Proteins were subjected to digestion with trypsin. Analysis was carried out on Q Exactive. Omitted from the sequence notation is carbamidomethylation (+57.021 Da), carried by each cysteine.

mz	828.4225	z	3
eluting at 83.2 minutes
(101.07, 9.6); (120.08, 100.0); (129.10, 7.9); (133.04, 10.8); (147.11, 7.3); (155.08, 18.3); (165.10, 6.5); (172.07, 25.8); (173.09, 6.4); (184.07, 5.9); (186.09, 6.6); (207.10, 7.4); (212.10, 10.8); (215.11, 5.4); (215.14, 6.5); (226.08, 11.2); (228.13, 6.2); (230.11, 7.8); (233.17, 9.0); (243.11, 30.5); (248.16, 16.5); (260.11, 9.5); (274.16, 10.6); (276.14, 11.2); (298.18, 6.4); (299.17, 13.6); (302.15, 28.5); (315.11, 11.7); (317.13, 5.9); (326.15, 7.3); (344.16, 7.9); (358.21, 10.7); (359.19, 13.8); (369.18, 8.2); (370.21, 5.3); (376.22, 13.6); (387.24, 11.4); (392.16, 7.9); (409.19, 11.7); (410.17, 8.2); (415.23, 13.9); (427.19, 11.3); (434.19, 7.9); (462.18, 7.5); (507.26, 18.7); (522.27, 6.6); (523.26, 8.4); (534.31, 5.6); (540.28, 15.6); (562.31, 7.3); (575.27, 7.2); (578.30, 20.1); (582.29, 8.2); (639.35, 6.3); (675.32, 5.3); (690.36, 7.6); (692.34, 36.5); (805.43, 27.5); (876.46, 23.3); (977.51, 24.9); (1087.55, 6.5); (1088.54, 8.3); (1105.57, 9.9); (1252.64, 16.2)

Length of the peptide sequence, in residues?
23 residues.

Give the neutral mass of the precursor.
From (m/z − 1.00728) × 3 we get 2482.246 Da.

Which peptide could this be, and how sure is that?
{"NGATTIVCPGFLFQTAINAMQTK": "high, 99%"}

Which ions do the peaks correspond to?
imm F = 120.08; y(6) = 692.34; b(3) = 243.11; int(PGF) = 302.15; y(7) = 805.43; b(2) = 172.07; y(9) = 977.51; y(8) = 876.46; y(5) = 578.30; y(4) = 507.26; int(PG) = 155.08; y(2) = 248.16; y(11) = 1252.64; b(6)-18 = 540.28; int(PGFL) = 415.23; y(3)-17 = 359.19; y(3) = 376.22; int(AIN) = 299.17; int(CPG) = 315.11; b(5)-18 = 427.19; b(3)-17 = 226.08; int(FQ) = 276.14; imm C(cam) = 133.04; int(QT-18) = 212.10; y(3)-18 = 358.21; y(10) = 1105.57; imm Q = 101.07; int(VC) = 260.11; y(10)-17 = 1088.54; y(1)-18 = 129.10; b(4) = 344.16; int(QT) = 230.11; int(PGFLFQ) = 690.36; int(CPGF) = 462.18; int(PGFLF) = 562.31; b(4)-18 = 326.15; y(1) = 147.11; int(NA) = 186.09; y(10)-18 = 1087.55; int(TI) = 215.14; int(AT) = 173.09; b(7)-18 = 639.35; int(IN) = 228.13; int(NAM) = 317.13; a(3) = 215.11; int(AINA) = 370.21; y(6)-17 = 675.32

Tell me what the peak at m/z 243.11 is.
The ion b(3) gives the peak at m/z 243.11; it corresponds to the first 3 residues (NGA), charge 1+.

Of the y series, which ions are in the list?
y1, y2, y3, y4, y5, y6, y7, y8, y9, y10 and y11.

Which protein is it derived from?
BMP family ABC transporter substrate-binding protein (FUT82_12460, A0AAE6M7N3, Treponema phagedenis), residues 95 to 117.

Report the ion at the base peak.
Identity of m/z 120.08: imm F - the immonium ion of phenylalanine.